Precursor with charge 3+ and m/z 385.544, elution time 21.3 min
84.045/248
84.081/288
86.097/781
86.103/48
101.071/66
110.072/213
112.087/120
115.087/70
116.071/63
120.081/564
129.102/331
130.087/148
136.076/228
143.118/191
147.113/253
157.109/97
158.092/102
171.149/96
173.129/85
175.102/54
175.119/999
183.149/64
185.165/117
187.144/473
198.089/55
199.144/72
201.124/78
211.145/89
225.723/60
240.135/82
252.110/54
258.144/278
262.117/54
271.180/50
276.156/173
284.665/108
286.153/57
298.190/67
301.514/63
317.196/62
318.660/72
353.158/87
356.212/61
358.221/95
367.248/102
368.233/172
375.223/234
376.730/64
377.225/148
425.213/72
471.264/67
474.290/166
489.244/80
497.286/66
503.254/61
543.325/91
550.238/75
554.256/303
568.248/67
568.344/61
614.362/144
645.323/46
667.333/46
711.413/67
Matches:
1. GGHTSQLVVEK (confidence 99%)
Mods: none; Molecular formula: C49H83N15O17; Bonds covered: 8 of 10; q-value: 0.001; From protein: Tricorn protease homolog (OGH68_11550, A0ABY6I7V6); Species: Streptomyces peucetius; Order not shown by the fragments: G1-H3
Fragment assignments: imm L/I at 86.10, y1-H2O at 129.10, imm K-NH3 at 84.08, y2-H2O at 258.14, y1 at 147.11, imm E-H2O at 84.05, y3 at 375.22, imm H at 110.07, y2 at 276.16, y4 at 474.29, y1-NH3 at 130.09, y6²⁺ at 358.22, b4 at 353.16, b6-H2O at 550.24, b6 at 568.25, imm Q at 101.07, b3 at 252.11

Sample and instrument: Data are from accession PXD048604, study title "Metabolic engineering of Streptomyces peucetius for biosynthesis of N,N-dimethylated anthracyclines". Sample species: Streptomyces peucetius subsp. caesius. Protease used: trypsin. Instrument and fragmentation method: Q Exactive HF, HCD.